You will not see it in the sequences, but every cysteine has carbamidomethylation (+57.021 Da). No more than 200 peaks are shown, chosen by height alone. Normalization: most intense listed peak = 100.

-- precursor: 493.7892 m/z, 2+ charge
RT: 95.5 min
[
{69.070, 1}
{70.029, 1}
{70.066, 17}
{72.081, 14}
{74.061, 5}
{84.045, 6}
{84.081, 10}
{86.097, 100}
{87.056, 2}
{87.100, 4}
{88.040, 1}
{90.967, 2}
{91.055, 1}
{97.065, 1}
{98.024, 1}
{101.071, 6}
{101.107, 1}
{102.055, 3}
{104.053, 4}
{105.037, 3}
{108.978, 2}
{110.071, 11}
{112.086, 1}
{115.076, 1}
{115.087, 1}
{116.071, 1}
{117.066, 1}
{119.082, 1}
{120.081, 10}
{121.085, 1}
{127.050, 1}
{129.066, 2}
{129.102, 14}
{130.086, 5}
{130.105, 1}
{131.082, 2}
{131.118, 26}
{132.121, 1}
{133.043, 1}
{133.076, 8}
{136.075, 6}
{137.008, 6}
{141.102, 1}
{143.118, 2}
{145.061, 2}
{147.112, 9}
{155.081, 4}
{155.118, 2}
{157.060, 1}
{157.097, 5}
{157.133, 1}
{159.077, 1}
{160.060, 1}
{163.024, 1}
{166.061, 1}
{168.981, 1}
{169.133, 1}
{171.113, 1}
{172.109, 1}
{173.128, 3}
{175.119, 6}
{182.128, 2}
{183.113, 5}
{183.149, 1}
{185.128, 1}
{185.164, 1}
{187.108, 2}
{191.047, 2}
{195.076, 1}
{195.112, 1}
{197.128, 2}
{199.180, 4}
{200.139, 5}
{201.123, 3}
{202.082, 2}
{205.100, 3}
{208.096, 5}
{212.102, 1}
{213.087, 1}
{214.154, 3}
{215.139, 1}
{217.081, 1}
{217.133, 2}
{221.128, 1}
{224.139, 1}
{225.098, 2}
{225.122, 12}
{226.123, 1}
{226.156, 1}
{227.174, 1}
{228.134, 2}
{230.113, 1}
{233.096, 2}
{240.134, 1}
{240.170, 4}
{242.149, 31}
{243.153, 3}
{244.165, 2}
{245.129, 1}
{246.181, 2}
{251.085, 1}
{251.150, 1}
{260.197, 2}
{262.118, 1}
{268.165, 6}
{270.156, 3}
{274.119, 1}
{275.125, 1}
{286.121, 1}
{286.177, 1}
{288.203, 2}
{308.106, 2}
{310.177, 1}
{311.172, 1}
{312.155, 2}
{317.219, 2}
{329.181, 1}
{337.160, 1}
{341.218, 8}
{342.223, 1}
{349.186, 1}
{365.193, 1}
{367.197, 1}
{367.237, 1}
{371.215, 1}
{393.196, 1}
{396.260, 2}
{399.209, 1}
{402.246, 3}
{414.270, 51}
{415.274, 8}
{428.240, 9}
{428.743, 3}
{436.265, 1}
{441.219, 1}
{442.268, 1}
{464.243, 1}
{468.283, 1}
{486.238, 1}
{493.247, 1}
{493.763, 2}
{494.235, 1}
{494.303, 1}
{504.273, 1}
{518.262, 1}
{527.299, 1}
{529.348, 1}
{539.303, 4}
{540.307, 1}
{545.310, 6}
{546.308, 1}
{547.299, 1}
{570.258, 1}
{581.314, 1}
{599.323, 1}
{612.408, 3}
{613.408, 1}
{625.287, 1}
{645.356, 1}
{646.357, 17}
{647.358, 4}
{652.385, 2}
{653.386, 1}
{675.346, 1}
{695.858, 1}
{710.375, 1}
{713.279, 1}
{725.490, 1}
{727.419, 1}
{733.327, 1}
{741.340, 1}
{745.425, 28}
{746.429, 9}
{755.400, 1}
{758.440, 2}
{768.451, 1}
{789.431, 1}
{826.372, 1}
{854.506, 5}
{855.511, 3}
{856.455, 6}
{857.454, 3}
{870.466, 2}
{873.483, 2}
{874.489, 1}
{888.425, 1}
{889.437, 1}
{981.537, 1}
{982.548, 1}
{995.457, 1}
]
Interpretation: LQVTMPGIK (0.99)
Theoretical neutral mass: 985.5630 Da
Precursor mass error: +0.8 ppm
Matched intensity: 67%
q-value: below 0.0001
From protein: AHNAK nucleoprotein (AHNAK, A0A5F7ZZ82)
Organism: Macaca mulatta
Measured neutral mass: 985.564 Da
Residues whose order the peaks leave open: none
Interpreted peaks:
70.066: immonium P
72.081: immonium V
74.061: immonium T
84.045: immonium Q-NH3
84.081: immonium K-NH3
86.097: immonium L/I
87.100: immonium L/I 13C
101.071: immonium Q
101.107: immonium K
104.053: immonium M
129.102: y1-H2O
130.086: y1-NH3
130.105: y1-H2O 13C
143.118: int GI-CO
147.112: y1
155.081: int PG
171.113: int GI
173.128: int VT-CO
183.113: int VT-H2O
200.139: int QV-CO
201.123: int VT
205.100: int TM-CO
214.154: a2
224.139: b2-H2O
225.122: b2-NH3
228.134: int QV
233.096: int TM
242.149: b2
243.153: b2 13C
260.197: y2
268.165: int PGI
286.121: int MPG
311.172: int QVT-H2O
317.219: y3
329.181: int QVT
341.218: b3
342.223: b3 13C
396.260: y4-H2O
414.270: y4
415.274: y4 13C
428.240: y8-H2O++
428.743: y8-H2O++ 13C
442.268: b4
545.310: y5
546.308: y5 13C
646.357: y6
647.358: y6 13C
727.419: y7-H2O
745.425: y7
746.429: y7 13C
856.455: y8-NH3
857.454: y8-NH3 13C
873.483: y8
874.489: y8 13C

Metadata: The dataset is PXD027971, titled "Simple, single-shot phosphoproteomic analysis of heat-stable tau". Species listed for the study: Macaca mulatta and Rattus norvegicus. Experimental condition: material: dorsolateral prefrontal cortex; time: 25.3 years of age; age group: aged; extract: heat-stable fraction, total lysate (unenriched). Protease for the digest: trypsin. MS/MS acquired on Q Exactive.